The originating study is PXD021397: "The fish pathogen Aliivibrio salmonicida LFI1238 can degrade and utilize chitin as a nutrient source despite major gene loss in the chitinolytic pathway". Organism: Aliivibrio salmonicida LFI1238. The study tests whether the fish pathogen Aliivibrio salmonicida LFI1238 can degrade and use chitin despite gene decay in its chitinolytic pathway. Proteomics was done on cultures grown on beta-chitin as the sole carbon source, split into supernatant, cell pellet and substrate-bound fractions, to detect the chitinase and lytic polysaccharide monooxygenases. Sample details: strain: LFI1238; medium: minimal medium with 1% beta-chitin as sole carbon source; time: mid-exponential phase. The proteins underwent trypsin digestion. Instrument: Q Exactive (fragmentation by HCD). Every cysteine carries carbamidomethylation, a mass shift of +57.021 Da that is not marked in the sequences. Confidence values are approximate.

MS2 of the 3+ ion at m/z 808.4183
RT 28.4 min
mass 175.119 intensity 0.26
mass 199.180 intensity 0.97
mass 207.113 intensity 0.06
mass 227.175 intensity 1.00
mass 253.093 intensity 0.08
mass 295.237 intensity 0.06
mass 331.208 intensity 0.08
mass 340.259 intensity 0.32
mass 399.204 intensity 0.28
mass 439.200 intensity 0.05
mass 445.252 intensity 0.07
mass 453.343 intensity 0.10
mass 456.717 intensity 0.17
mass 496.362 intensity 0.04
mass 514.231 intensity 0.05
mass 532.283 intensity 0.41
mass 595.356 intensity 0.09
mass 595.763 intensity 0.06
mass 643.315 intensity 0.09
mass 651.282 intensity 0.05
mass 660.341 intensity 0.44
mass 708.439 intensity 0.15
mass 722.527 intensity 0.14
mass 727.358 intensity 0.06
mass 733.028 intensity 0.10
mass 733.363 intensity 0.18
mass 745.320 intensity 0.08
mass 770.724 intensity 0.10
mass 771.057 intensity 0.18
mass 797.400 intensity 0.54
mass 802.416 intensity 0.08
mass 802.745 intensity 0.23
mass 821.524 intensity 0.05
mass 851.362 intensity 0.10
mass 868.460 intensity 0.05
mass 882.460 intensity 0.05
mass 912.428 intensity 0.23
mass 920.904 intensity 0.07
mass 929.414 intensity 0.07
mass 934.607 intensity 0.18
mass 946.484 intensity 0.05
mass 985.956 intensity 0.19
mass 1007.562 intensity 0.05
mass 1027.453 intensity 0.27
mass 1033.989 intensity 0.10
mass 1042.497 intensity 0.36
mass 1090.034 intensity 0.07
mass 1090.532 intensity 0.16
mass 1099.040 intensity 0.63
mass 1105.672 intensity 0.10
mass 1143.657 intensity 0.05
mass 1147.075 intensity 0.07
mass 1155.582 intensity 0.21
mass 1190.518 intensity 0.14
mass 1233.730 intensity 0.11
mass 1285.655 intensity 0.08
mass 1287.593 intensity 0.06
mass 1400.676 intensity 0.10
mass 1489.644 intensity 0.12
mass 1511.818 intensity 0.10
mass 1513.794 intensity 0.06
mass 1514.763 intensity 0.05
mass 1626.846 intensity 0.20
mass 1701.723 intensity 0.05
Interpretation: ILILLRPDGNQYDDHQSNGVR 0.99
Chemical formula: C104H167N33O34
Precursor mass error: -0.9 ppm
Share of listed intensity explained: 91%
Cleavages seen: 17 of 20
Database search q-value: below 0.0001
Protein: Extracellular protein (VSAL_II0252, B6EQM9)
Protein positions: 384-404
Protein's organism: Aliivibrio salmonicida
Neutral mass: 2422.233 Da
Annotated peaks: y1 at 175.12, y3 at 331.21, y4 at 445.25, y5 at 532.28, y6 at 660.34, y7 at 797.40, y7^2+ at 399.20, y8 at 912.43, y8^2+ at 456.72, y9 at 1027.45, y9^2+ at 514.23, y10 at 1190.52, y10^2+ at 595.76, y13 at 1489.64, y13^2+ at 745.32, y15 at 1701.72, y15^2+ at 851.36, y16^2+ at 929.41, y17^2+ at 985.96, y18^2+ at 1042.50, y19^2+ at 1099.04, y19^3+ at 733.03, y20^2+ at 1155.58, y20^3+ at 770.72, b2 at 227.18, b3 at 340.26, b4 at 453.34, b6 at 722.53, b8 at 934.61, b10 at 1105.67, b11 at 1233.73, b13 at 1511.82, b14 at 1626.85, b15^2+ at 882.46, b16^2+ at 946.48, y6-17 at 643.32, y11-17^2+ at 651.28, y16-17^2+ at 920.90, y18-17^2+ at 1033.99, y19-18^2+ at 1090.03, y19-17^2+ at 1090.53, y20-17^2+ at 1147.08, a2 at 199.18, parent-18^3+ at 802.42, parent-17^3+ at 802.75, DH internal at 253.09, ILLR internal at 496.36, y19^3+ iso1 at 733.36, y20^3+ iso1 at 771.06